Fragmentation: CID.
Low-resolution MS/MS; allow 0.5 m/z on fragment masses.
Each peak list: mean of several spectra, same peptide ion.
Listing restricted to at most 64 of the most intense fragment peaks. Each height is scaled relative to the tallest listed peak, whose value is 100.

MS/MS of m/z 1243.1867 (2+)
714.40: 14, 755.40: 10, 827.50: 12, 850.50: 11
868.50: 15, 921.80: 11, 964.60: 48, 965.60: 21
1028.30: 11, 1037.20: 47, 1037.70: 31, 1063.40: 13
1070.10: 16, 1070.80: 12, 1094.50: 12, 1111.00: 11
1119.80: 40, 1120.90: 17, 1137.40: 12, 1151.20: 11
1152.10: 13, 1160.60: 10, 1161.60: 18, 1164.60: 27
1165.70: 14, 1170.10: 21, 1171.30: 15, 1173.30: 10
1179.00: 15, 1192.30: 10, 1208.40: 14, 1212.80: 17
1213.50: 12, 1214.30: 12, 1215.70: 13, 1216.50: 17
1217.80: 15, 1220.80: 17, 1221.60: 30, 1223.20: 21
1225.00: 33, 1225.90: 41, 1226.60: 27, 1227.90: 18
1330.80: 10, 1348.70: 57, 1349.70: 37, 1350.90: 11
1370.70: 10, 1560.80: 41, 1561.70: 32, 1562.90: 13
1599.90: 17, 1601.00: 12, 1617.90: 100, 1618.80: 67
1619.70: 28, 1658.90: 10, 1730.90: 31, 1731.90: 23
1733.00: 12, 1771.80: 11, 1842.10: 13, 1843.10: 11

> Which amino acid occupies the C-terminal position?
Lysine, written K.

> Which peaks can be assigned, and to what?
714.40,y6
755.40,b7
827.50,y7
850.50,b8-18
868.50,b8
964.60,y8
965.60,y8 iso1
1037.20,y19^2+
1094.50,y20^2+
1119.80,b21^2+
1151.20,y21^2+
1164.60,y10
1165.70,y10 iso1
1348.70,y12
1349.70,y12 iso1
1560.80,y14
1561.70,y14 iso1
1617.90,y15
1618.80,y15 iso1
1658.90,b16
1730.90,y16
1731.90,y16 iso1

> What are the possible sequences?
ALLDTLQLGPDALTVHLTHEVTK
Confidence: almost certain, 99%